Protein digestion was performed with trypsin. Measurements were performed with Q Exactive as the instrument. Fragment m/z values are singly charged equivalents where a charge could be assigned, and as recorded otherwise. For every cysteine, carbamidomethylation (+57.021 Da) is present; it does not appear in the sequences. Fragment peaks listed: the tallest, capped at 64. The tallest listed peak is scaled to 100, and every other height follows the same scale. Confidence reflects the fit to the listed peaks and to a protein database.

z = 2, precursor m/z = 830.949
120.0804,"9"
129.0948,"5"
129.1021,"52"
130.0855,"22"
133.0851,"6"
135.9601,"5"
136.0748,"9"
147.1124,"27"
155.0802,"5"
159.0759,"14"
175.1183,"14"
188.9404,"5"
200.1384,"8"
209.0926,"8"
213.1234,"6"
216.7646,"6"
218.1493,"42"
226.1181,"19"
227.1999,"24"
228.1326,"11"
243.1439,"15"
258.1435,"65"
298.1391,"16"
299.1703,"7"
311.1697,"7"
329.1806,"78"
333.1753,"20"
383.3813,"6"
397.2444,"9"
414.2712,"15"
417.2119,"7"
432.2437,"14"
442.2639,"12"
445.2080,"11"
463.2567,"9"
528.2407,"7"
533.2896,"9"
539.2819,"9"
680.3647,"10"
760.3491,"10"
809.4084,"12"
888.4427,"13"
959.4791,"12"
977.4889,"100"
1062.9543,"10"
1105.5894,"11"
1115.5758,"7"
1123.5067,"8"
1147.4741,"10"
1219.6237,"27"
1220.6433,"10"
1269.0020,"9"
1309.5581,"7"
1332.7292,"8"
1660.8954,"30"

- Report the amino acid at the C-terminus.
  Lysine [K].

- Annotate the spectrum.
  immonium F	120.0804
y1-H2O	129.1021
y1-NH3	130.0855
y1	147.1124
b2	159.0759
y2-H2O	200.1384
y2	218.1493
internal IN	228.1326
internal NK	243.1439
b3	258.1435
internal PAE	298.1391
internal AIN	299.1703
b4-H2O	311.1697
b4	329.1806
y3	333.1753
a5	414.2712
y4	432.2437
b5	442.2639
internal PAEF	445.2080
y5	533.2896
b6-NH3	539.2819
y6	680.3647
y7	809.4084
y9-H2O	959.4791
y9	977.4889
y10	1105.5894
y11	1219.6237
precursor	1660.8954

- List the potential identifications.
  TGVAINKPAEFTVDAK
P(correct): 99%

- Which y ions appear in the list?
  y1, y2, y3, y4, y5, y6, y7, y9, y10 and y11.